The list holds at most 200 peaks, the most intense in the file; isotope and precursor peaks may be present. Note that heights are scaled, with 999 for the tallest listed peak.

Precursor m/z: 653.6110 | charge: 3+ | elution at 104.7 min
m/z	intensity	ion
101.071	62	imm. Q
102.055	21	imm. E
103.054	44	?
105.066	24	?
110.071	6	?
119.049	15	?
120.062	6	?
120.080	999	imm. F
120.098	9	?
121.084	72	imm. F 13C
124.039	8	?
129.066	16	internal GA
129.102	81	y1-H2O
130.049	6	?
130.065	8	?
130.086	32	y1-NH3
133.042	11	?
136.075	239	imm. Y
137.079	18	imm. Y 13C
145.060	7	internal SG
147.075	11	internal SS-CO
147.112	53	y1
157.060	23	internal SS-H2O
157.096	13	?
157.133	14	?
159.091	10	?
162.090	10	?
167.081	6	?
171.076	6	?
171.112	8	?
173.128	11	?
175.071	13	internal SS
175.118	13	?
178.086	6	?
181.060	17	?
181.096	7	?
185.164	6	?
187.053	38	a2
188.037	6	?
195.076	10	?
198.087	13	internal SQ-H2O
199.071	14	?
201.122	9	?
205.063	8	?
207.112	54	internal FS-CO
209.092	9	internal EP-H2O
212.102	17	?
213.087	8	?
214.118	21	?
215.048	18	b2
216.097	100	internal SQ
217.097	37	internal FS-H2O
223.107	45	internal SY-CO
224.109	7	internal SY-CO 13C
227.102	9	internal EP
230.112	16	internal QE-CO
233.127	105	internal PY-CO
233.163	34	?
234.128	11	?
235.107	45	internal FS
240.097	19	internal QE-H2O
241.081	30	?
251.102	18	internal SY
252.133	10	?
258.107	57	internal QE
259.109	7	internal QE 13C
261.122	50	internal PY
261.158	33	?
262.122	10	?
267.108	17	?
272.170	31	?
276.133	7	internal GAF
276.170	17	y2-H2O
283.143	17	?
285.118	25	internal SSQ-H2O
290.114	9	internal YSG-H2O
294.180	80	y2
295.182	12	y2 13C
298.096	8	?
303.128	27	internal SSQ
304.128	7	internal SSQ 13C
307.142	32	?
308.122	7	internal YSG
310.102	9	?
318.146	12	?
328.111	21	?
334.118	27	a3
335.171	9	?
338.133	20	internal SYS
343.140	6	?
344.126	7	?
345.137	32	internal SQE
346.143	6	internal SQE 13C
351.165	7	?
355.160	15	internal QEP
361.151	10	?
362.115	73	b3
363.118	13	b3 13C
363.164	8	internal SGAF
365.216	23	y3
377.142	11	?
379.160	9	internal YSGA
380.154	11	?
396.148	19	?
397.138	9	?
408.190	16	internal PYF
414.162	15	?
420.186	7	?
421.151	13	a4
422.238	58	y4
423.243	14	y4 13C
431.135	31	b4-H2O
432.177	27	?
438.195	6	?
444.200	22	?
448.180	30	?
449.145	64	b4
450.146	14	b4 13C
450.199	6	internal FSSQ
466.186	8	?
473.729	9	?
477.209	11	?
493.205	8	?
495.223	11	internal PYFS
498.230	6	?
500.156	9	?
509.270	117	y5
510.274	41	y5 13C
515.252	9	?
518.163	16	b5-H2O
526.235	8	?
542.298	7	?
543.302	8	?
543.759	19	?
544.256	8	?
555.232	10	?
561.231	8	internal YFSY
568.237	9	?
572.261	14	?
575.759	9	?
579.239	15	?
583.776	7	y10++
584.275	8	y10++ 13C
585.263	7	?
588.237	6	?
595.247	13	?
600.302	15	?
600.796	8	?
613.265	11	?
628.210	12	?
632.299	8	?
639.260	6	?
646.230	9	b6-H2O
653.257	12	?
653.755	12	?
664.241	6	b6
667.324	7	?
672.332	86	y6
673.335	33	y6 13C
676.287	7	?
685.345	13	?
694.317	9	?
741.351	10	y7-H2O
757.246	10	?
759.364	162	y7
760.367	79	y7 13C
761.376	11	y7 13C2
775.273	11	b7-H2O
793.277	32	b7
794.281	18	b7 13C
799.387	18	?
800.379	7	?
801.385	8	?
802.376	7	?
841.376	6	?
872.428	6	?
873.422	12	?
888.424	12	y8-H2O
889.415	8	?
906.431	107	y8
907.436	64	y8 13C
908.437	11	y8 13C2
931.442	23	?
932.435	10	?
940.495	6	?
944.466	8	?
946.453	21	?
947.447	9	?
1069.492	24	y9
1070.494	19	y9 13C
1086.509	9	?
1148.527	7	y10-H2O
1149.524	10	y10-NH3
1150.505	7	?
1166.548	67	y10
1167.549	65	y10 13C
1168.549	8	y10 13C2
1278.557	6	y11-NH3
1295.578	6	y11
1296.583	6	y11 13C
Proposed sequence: C[Pyro-carbamidomethyl]AFSSQEPYFSYSGAFK
Confidence: 75%
Also possible: anything else, probability 25%

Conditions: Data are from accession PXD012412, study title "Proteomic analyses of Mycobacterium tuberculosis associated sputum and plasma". Organisms in this study: Mycobacterium tuberculosis and Homo sapiens. Proteins digested by filter-aided sample preparation (FASP) with trypsin; shotgun LC-MS/MS on an Ultimate 3000 nano-LC coupled to a Q Exactive mass spectrometer, data-dependent acquisition. Sample details: extract: FASP tryptic digest. The proteins underwent trypsin digestion. The fragmentation method was HCD, and the measurements were made on Q Exactive.